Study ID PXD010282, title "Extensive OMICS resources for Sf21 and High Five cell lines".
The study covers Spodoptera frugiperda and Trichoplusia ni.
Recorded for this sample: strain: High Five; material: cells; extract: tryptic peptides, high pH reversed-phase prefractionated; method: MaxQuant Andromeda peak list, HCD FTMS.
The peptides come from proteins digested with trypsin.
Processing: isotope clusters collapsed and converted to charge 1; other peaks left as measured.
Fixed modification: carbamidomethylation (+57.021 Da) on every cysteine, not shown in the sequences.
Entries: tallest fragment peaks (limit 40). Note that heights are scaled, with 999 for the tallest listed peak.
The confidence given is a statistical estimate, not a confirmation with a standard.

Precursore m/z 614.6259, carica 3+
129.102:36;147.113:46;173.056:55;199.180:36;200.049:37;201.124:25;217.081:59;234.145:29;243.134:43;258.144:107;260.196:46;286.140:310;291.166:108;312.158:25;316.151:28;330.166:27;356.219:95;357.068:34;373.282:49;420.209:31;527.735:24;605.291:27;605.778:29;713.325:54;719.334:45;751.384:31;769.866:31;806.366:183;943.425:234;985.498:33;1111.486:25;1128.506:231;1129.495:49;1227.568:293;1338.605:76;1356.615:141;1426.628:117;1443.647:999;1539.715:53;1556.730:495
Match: N(+0.98)GLISEVGQHSNNAEGSK
Est. probability: 0.95
Other possibilities: nothing close
PTMs: deamidation on N1; Chemical formula: C74H120N24O31; Calculated monoisotopic mass: 1840.8551 Da; Explained intensity: 90%; Protein match: protein-serine/threonine phosphatase (LOC113505975, A0A7E5WWV2); Residues: 629-646; Taxon: Trichoplusia ni; Observed mass: 1840.856 Da
Assigned peaks:
129.10: y1-H2O
147.11: y1
173.06: b2
201.12: int. IS
217.08: int. SE
234.15: y2
258.14: a3
286.14: b3
291.17: y3
312.16: int. ISE-H2O
316.15: int. SEV
330.17: int. ISE
420.21: y4
527.74: y10-NH3++
605.29: y6
605.78: y12-NH3++
713.33: y14-H2O++
719.33: y7
769.87: y15-H2O++
806.37: y8
943.43: y9
1111.49: y11-NH3
1128.51: y11
1227.57: y12
1338.61: y13-H2O
1356.62: y13
1426.63: y14-NH3
1443.65: y14
1539.72: y15-NH3
1556.73: y15